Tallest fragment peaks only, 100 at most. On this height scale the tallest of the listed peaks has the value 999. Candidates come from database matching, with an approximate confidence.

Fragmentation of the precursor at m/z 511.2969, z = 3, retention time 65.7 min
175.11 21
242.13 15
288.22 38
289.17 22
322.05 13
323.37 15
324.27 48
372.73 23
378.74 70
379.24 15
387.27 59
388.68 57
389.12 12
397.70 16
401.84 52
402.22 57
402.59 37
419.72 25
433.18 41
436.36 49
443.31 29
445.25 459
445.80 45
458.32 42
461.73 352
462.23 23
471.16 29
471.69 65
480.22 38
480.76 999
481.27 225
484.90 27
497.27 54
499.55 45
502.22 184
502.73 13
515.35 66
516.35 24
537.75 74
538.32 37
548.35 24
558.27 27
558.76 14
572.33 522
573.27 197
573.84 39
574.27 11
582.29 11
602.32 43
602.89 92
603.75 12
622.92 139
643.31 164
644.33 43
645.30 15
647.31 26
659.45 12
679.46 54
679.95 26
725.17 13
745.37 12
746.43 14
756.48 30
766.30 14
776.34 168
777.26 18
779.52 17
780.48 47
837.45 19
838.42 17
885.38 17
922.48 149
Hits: {"(+304.21)-QDVELAGGAVLR": "secure, 99%"}
Mods: a TMTpro tag on the N-terminus
Precursor error: -0.1 ppm
Share of listed intensity explained: 57%
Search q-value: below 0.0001
Protein's organism: Streptomyces formicae
Order not fixed by the main ion series: none
Identified fragments:
175.11  y(1)
288.22  y(2)
378.74  y(8)++
387.27  y(3)
433.18  b(1)
443.31  y(9)++
445.25  b(5)++
458.32  y(4)
480.76  b(6)++
497.27  y(5)-H2O
515.35  y(5)
516.35  y(5) 13C
537.75  b(8)++
548.35  b(2)
572.33  y(6)
622.92  b(10)++
643.31  y(7)
644.33  y(7) 13C
647.31  b(3)
679.46  b(11)++
756.48  y(8)
776.34  b(4)
777.26  b(4) 13C

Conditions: Source species: Streptomyces formicae. Recorded for this sample: material: whole-cell biomass; medium: SFM agar; time: 5 days growth. Digestion of the proteins employed trypsin. MS2 spectra: CID, acquired on Orbitrap Eclipse. Fragment m/z values are accurate only to about 0.5.